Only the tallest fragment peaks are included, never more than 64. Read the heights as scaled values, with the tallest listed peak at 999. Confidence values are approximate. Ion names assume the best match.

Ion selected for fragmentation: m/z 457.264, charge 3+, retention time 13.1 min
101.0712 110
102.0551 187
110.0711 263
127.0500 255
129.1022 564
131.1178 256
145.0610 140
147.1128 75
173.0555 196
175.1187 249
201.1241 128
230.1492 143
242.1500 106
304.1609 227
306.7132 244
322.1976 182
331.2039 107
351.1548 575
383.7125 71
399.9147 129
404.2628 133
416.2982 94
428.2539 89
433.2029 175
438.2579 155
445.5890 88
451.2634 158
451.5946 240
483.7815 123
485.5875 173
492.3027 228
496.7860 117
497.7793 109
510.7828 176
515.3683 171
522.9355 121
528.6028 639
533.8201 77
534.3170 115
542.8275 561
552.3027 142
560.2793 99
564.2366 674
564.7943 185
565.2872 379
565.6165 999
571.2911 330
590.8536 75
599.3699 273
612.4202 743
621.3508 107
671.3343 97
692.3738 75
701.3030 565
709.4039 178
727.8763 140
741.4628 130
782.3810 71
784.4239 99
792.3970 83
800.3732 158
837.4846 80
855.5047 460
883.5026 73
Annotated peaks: y1 +K = 147.1128 | y3 +RL = 416.2982 | y4 +V = 515.3683 | y5 +P = 612.4202 | y5(2+) = 306.7132 | y6 +E = 741.4628 | y7 +N = 855.5047 | y7(2+) = 428.2539 | y8(2+) +K = 492.3027 | y9(2+) +T = 542.8275 | y10(2+) +L = 599.3699 | y10(3+) = 399.9147 | y11(3+) +D = 438.2579 | b2 +GD = 173.0555 | y1-H2O = 129.1022 | y9-H2O(2+) = 533.8201 | y9-NH3(2+) = 534.3170 | y10-NH3(2+) = 590.8536 | a2 = 145.0610 | p-H2O(3+) = 451.2634 | immonium E = 102.0551 | p-H2O(3+)+i = 451.5946
Matches:
1. GDLTKNEPVRLK 0.99
Modifications: none
Share of listed intensity explained: 36%
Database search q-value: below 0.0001
Source protein: Isoleucine--tRNA ligase (ileS, B2UM84)
Taxon: Akkermansia muciniphila

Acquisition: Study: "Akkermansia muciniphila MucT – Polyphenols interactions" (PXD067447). Organism(s): Akkermansia muciniphila ATCC BAA-835. The peptides result from digestion with trypsin. MS/MS on Orbitrap Exploris 480, fragmentation by HCD.